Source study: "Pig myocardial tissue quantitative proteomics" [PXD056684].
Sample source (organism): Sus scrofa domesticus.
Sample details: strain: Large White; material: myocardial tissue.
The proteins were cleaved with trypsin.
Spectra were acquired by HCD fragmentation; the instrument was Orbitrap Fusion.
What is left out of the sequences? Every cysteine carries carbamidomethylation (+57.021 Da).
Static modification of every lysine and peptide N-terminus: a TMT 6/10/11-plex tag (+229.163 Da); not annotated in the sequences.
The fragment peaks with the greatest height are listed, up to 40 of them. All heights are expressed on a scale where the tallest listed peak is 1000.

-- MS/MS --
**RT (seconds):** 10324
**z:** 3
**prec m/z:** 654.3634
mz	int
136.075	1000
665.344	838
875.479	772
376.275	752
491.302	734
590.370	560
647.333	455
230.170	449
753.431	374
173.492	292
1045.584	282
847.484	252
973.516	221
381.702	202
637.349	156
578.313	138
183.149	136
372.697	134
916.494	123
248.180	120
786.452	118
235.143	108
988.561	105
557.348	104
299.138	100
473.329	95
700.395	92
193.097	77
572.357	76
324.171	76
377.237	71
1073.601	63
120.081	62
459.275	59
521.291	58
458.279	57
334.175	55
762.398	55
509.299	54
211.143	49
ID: FSGGSPILGYYVDK
Posterior probability: 50%
Could also be: FSGGSPIIGYYVDK, probability 50%
Precursor neutral mass: 1960.068 Da
Peaks accounted for (first sequence):
120.08,immonium F
136.08,immonium Y
183.15,PI-CO internal
211.14,PI internal
230.17,tag ion
334.18,LGY internal
376.28,y1
377.24,b1
491.30,y2
521.29,b3
572.36,y3-H2O
578.31,b4
590.37,y3
637.35,a5
647.33,b5-H2O
665.34,b5
753.43,y4
762.40,b6
847.48,a7
875.48,b7
916.49,y5
973.52,y6
988.56,b8
1045.58,b9